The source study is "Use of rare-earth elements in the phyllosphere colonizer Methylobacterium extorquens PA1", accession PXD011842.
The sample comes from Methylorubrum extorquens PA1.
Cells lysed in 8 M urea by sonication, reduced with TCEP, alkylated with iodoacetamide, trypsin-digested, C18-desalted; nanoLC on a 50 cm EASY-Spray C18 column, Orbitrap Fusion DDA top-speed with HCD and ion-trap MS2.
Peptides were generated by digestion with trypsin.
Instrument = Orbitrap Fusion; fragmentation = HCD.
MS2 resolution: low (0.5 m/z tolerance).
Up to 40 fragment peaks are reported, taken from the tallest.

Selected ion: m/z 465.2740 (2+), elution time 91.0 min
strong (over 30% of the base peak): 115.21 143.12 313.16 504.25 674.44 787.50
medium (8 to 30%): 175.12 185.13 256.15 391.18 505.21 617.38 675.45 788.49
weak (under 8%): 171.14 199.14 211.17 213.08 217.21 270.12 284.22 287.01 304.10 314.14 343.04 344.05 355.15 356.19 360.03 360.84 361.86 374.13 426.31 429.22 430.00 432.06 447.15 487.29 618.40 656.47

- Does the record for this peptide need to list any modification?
  Yes, it carries carbamylation on the N-terminus.

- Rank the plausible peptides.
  {"[Carbamyl]-VIGILSER": "90%"}

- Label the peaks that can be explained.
  y1 +R at 175.12; y2 +E at 304.10; y3 +S at 391.18; y4 +L at 504.25; y5 +I at 617.38; y6 +G at 674.44; y7 +I at 787.50; b1 +[Carbamyl]-V at 143.12; b2 +I at 256.15; b3 +G at 313.16; b4 +I at 426.31; y3-17 at 374.13; y4-17 at 487.29; y6-18 at 656.47; a1 at 115.21; y4 M+1 at 505.21; y5 M+1 at 618.40; y6 M+1 at 675.45; y7 M+1 at 788.49

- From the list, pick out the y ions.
  y1, y2, y3, y4, y5, y6 and y7.

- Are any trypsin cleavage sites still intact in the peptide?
  Zero.